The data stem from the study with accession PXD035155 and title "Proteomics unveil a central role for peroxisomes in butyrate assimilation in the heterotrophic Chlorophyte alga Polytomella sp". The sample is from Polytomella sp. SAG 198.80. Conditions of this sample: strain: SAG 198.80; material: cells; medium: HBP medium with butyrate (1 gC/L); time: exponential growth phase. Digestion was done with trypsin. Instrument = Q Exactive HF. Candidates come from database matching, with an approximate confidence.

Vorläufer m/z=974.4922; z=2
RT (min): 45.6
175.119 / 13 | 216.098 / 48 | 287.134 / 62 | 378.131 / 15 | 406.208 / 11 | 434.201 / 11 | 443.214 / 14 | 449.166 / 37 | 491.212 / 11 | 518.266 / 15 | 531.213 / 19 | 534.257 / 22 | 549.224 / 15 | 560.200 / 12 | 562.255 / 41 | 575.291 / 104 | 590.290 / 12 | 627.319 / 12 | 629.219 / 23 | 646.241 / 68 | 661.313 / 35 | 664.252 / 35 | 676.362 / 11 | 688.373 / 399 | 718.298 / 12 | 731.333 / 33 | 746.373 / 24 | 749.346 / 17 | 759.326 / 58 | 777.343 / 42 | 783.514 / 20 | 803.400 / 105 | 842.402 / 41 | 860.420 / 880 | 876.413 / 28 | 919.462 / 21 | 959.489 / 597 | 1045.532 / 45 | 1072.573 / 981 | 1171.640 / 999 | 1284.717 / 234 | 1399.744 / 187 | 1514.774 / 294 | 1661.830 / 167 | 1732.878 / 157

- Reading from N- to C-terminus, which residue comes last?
  That is arginine (R).

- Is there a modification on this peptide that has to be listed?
  No, none.

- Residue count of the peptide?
  Residues: 19.

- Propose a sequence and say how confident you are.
  * SQAFDDIVLVGDIGGTNAR	confident, 99%

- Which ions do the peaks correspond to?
    175.119 y1 +R
  518.266 y5
  575.291 y6 +G
  688.373 y7 +I
  803.400 y8 +D
  860.420 y9 +G
  959.489 y10 +V
  1072.573 y11 +L
  1171.640 y12 +V
  1284.717 y13 +I
  1399.744 y14 +D
  1514.774 y15 +D
  1661.830 y16 +F
  1732.878 y17 +A
  216.098 b2 +SQ
  287.134 b3 +A
  434.201 b4 +F
  549.224 b5 +D
  664.252 b6 +D
  777.343 b7 +I
  876.413 b8 +V
  842.402 y9-H2O
  531.213 b5-H2O
  646.241 b6-H2O
  759.326 b7-H2O
  406.208 a4
  749.346 a7
  378.131 int. FDD
  443.214 int. DDIV
  449.166 int. AFDD
  491.212 int. FDDI

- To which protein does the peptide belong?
  Glucokinase (PPAR00522_LOCUS4060, A0A7S0UVV6, Polytomella parva), residues 46 to 64; the same sequence is also encoded elsewhere (other genes: 1).

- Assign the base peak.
  The m/z 1171.640 peak is y12, meaning the last 12 residues (VLVGDIGGTNAR), charge 1+.

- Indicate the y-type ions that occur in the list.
  y1, y5, y6, y7, y8, y9, y10, y11, y12, y13, y14, y15, y16 and y17.